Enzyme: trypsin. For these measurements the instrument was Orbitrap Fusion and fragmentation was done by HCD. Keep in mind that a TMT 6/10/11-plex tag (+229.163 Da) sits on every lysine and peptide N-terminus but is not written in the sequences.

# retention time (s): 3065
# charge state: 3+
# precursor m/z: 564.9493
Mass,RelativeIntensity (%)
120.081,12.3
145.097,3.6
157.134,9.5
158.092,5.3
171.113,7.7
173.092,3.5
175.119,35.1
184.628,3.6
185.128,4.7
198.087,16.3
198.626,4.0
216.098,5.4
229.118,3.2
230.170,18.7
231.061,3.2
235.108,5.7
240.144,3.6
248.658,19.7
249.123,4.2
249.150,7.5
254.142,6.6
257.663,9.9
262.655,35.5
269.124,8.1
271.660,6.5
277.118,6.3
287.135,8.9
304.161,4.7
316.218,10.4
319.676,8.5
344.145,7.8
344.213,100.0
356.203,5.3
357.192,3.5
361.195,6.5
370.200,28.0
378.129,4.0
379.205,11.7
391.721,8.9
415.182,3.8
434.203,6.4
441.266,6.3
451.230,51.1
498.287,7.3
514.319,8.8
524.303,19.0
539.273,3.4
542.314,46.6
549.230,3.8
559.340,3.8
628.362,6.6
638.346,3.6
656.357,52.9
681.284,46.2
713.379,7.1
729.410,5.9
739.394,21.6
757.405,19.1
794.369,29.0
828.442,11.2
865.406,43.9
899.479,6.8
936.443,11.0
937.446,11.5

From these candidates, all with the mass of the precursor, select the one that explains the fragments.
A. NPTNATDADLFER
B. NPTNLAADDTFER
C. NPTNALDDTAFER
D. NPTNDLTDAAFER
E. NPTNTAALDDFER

E - NPTNTAALDDFER. The number of matched b and y ions is 9 for A, 7 for B, 7 for C, 7 for D and 14 for E.

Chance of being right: 0.99
Peak identities:
175.119: y1
304.161: y2
451.230: y3
681.284: y5
794.369: y6
865.406: y7
936.443: y8
344.213: b1
441.266: b2
542.314: b3
656.357: b4
757.405: b5
828.442: b6
899.479: b7
158.092: y1-NH3
287.135: y2-NH3
434.203: y3-NH3
549.230: y4-NH3
524.303: b3-H2O
638.346: b4-H2O
739.394: b5-H2O
316.218: a1
514.319: a3
628.362: a4
729.410: a5
145.097: int(TA-CO)
157.134: int(AL-CO)
173.092: int(TA)
185.128: int(AL)
198.087: int(TN-H2O)
216.098: int(TN)
229.118: int(LD)
231.061: int(DD)
249.123: int(FE-CO)
277.118: int(FE)
344.145: int(LDD)
378.129: int(DDF)
415.182: int(ALDD)
120.081: imm(F)
230.170: whole tag
937.446: y8 M+1